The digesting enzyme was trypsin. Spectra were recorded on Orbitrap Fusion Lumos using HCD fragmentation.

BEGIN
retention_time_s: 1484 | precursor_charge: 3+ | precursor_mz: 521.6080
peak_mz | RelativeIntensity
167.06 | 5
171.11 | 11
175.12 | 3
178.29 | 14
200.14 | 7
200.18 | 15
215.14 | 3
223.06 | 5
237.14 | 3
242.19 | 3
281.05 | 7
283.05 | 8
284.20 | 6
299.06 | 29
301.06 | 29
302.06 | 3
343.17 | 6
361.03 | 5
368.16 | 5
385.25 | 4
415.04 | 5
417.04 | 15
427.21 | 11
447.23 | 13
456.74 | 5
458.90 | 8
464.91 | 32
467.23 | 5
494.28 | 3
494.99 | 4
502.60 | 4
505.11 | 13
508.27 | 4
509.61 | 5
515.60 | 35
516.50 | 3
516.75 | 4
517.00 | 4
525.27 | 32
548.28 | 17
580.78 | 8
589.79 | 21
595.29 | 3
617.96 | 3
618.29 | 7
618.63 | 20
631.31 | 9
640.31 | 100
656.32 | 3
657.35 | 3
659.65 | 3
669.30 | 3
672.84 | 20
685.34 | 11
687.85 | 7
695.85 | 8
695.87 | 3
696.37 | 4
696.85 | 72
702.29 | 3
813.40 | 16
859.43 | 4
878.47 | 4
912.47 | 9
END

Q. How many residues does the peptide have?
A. 14 residues in total.

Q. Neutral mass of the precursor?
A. Evaluating 3 × (m/z − 1.00728) gives 1561.802 Da.

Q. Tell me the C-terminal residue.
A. Arginine [R].

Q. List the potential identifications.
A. GLITEHVQHTGSQR, 99%

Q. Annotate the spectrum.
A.
ion	m/z
y11^2+	640.31
y12^2+	696.85
p-18^3+	515.60
y12^3+	464.91
y9^2+	525.27
y10^2+	589.79
y5	548.28
y7	813.40
y4	447.23
b2	171.11
y6	685.34
y11^3+	427.21
y11-18^2+	631.31
y8	912.47
y10-18^2+	580.78
y12-18^2+	687.85
y6^2+	343.17
b3	284.20
y8^2+	456.74
internal TEHV	467.23
internal TEH	368.16
y13^3+	502.60
b8	878.47
b4	385.25
b9^2+	508.27
internal HV	237.14
y1	175.12
internal IT	215.14